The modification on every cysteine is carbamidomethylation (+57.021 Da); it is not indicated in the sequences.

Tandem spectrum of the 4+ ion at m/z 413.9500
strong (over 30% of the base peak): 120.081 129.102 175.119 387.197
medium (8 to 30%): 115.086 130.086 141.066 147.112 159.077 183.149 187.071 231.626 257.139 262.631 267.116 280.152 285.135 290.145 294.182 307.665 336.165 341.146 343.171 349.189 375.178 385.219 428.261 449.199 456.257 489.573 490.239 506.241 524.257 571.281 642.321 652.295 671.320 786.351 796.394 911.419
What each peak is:
imm(F): 120.081
a2: 159.077
y1: 175.119
b2: 187.071
internal-FH-CO: 257.139
y4 2+: 262.631
internal-FH: 285.135
y2: 290.145
y5 2+: 336.165
internal-PQD: 341.146
internal-RDA: 343.171
internal-DIR: 385.219
y3: 387.197
a4: 428.261
y7-NH3 2+: 449.199
b4: 456.257
y12 3+: 489.573
y8 2+: 506.241
y4: 524.257
b5: 571.281
b6: 642.321
y5: 671.320
y6: 786.351
First choice: ADIRDAPQDFHPDR
Confidence in the match: 0.99
Modified residues: none; Calculated mass: 1651.7703 Da; Precursor mass error: +0.4 ppm; Share of listed intensity explained: 63%; Protein: Filamin-A (FLNA, P21333); Measured neutral mass: 1651.771 Da; Order not shown by the fragments: A1-D2, I3-R4, P7-Q8

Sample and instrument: Organism(s): Homo sapiens. Recorded for this sample: material: saphenous vein tissue; clinical group: varicose vein; extract: 4 M guanidine hydrochloride extract. Fragmentation type: HCD.